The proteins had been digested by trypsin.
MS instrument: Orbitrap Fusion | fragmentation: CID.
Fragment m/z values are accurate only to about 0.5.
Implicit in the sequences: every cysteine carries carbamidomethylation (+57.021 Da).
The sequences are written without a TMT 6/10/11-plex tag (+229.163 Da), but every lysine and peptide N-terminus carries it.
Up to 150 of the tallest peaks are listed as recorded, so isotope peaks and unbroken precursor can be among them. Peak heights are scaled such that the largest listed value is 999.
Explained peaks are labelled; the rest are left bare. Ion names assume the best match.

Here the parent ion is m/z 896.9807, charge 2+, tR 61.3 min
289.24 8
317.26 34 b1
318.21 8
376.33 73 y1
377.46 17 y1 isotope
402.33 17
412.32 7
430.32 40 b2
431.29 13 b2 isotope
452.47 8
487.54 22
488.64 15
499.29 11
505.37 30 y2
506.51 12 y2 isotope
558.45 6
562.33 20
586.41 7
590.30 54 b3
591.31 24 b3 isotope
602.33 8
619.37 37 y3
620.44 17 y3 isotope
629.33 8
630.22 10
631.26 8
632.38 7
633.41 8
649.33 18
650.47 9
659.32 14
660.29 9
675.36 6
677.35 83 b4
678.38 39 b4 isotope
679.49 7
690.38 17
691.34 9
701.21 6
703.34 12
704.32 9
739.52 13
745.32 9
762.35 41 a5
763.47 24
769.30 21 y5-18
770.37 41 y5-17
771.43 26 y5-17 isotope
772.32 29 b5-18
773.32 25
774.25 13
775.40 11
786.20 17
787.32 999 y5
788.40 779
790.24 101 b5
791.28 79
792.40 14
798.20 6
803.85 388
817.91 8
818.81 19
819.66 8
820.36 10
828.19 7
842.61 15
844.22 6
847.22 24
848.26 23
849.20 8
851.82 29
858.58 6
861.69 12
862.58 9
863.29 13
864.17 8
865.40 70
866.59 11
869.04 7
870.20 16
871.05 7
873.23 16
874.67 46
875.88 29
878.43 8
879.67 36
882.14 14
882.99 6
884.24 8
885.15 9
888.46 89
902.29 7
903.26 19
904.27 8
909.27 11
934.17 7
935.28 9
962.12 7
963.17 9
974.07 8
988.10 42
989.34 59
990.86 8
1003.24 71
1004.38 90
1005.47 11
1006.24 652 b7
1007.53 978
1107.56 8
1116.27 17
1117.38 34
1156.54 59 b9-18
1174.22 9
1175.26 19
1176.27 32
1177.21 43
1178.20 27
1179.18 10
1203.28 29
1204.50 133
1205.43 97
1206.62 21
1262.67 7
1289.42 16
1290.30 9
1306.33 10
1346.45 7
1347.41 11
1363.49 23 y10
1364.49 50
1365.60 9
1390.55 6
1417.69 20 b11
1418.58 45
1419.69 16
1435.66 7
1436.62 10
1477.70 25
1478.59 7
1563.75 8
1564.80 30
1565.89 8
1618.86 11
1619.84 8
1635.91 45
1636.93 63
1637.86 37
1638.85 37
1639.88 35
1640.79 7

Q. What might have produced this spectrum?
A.
#1 SLCSITDPANEK: 0.99

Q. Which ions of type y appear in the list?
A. y1, y2, y3, y5 and y10.